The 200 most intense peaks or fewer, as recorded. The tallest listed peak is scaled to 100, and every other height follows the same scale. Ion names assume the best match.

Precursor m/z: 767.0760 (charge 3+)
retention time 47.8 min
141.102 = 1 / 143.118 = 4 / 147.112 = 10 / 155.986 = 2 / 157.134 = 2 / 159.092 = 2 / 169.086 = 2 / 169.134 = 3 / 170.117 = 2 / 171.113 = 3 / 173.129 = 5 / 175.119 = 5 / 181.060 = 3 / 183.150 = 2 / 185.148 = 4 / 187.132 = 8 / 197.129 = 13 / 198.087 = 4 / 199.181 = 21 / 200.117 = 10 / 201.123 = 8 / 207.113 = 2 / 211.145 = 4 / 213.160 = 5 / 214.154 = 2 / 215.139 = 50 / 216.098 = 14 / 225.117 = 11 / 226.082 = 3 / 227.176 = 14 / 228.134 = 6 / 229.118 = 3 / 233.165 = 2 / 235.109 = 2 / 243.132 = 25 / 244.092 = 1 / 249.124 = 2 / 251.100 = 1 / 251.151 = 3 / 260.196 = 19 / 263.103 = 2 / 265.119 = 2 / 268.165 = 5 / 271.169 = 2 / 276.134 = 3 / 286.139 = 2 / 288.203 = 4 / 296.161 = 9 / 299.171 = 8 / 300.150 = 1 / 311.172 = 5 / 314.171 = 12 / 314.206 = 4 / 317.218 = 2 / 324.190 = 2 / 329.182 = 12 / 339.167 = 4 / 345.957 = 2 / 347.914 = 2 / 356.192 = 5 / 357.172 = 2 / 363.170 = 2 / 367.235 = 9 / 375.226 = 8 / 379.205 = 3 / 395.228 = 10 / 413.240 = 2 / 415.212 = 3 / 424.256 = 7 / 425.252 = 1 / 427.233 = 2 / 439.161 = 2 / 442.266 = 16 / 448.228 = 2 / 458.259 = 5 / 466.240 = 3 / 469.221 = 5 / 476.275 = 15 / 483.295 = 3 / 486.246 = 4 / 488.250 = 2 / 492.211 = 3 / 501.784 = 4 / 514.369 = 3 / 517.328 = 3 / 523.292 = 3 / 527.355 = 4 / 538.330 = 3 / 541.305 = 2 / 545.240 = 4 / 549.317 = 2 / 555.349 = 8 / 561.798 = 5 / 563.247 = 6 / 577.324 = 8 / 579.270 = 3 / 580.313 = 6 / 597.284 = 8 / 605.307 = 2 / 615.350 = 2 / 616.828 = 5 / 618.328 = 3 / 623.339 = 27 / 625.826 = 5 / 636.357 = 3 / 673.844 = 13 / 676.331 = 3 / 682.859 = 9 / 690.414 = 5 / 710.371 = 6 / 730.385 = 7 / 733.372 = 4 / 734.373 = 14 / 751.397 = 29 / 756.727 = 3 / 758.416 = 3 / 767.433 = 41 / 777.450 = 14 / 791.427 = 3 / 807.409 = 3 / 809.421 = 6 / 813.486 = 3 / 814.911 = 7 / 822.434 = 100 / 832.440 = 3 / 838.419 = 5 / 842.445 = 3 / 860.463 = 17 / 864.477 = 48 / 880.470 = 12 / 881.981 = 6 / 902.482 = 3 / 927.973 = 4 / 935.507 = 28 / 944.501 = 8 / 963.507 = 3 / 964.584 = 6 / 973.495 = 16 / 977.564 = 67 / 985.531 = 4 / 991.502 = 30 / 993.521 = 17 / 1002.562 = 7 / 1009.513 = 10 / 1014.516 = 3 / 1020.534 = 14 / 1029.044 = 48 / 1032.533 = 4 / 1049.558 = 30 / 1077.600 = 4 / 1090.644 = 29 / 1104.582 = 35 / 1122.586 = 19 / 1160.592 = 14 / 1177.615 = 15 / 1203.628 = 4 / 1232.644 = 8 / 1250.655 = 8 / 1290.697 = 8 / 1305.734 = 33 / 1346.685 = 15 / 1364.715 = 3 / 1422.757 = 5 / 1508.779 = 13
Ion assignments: 822.434 y7, 215.139 a2, 1029.044 y18++, 1104.582 b10-H2O, 1049.558 y9, 991.502 b9-H2O, 751.397 y6, 935.507 y8, 623.339 y5, 243.132 b2, 260.196 y2, 1122.586 b10, 993.521 y17++, 860.463 b8-H2O, 476.275 y4, 1177.615 y10, 1346.685 b12-H2O, 1020.534 b18++, 734.373 y6-NH3, 1160.592 y10-NH3, 673.844 b12-H2O++, 1508.779 y13, 314.171 b3, 147.112 y1, 395.228 b4-H2O, 1009.513 b9, 296.161 b3-H2O, 682.859 b12++, 1250.655 b11, 1290.697 y11, 1232.644 b11-H2O, 299.171 int. AVQ, 201.123 int. DI-CO, 375.226 y3, 730.385 b13-H2O++, 814.911 y14-NH3++, 228.134 int. VQ, 580.313 y10-H2O++, 561.798 b10++, 356.192 int. IQN, 616.828 b11-H2O++, 458.259 y4-H2O, 469.221 int. IHSM, 625.826 b11++, 1032.533 y9-NH3, 143.118 int. AV-CO, 1364.715 b12, 171.113 int. AV, 379.205 int. QIH, 251.151 int. IH, 229.118 int. DI, 791.427 b7, 466.240 int. QIHS, 276.134 int. QF, 492.211 int. QFTD, 523.292 b5-H2O, 413.240 b4, 249.124 int. FT, 427.233 int. QNLA, 541.305 b5
Rank 1: ELAVQIHSMIQNLAQFTDIK - secure, 99%
Modified residues: none
Formula: C102H167N27O31S
Calculated mass: 2298.2042 Da
Error: +0.9 ppm
Bonds covered: 16 of 19
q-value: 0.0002
Order not shown by the fragments: E1-L2, I6-H7, S8-M9
Likely interfering peptide: LISQIISSLTTSLR (2+), giving 175.119 y1, 227.176 b2, 288.203 y2, 314.206 b3, 442.266 b4, 555.349 b5, 690.414 y6, 777.450 y7, 864.477 y8, 977.564 y9, 1090.644 y10, 1305.734 y12

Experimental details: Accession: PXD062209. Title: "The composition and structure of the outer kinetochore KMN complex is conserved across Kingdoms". The sample under study is from Arabidopsis thaliana. Affinity purification coupled to mass spectrometry in Arabidopsis cell suspension cultures was used to define the composition of the outer kinetochore KMN complex in plants. DSN1, CSM1 (N- and C-terminal GSrhino fusions) and KNL1 (N-terminal fusion) served as baits, each purified in triplicate. Interactors were filtered against a large control AP-MS dataset of non-related baits. The sample: material: cell suspension culture; extract: GSrhino affinity purification, on-bead digest. The proteins were cleaved with trypsin. The mass spectrometer used for acquisition was Q Exactive.